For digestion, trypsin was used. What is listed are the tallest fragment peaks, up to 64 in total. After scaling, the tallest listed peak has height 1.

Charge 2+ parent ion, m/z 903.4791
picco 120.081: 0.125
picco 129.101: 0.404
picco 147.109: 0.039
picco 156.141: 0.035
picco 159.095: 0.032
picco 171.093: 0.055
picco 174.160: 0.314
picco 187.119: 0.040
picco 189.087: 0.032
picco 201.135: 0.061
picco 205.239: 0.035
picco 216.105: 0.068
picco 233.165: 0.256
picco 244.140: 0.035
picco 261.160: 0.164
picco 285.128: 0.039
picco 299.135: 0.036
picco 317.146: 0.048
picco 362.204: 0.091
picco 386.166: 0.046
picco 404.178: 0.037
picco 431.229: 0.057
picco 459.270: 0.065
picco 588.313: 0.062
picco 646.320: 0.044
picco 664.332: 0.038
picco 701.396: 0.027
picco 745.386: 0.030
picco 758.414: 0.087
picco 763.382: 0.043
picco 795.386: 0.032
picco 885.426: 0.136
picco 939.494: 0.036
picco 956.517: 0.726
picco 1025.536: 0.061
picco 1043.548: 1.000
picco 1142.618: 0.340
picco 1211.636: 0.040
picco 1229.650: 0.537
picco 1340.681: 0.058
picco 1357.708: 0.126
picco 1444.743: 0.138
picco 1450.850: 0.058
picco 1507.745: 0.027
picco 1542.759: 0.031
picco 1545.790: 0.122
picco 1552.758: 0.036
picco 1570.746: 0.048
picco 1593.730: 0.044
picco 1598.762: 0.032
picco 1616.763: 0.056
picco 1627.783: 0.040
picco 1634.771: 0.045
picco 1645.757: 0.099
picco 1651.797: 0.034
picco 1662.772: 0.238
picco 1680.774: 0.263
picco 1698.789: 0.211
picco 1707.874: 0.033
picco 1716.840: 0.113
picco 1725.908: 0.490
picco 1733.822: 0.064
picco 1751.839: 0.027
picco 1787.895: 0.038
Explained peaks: 459.270 y4; 588.313 y5 +E; 701.396 y6 +L; 758.414 y7 +G; 956.517 y9 +PT; 1043.548 y10 +S; 1142.618 y11 +V; 1229.650 y12 +S; 1357.708 y13 +Q; 1444.743 y14 +S; 1545.790 y15 +T; 261.160 b2 +FI; 362.204 b3 +T; 664.332 b6 +SQS; 939.494 y9-NH3; 1025.536 y10-H2O; 1211.636 y12-H2O; 1340.681 y13-NH3; 431.229 b4-H2O; 646.320 b6-H2O; 745.386 b7-H2O; 233.165 a2; 189.087 int. TS; 299.135 int. TSQ-H2O; 317.146 int. TSQ; 404.178 int. TSQS; 120.081 F immonium
Candidates, best first:
* FITSQSVSPTGLENIGR (probable)
Mods: none
Formula: C78H128N22O27
Theoretical neutral mass: 1804.9319 Da
Explained intensity: 56%
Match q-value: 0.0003
Stretches of unproven order: F1-I2, P9-T10, N14-R17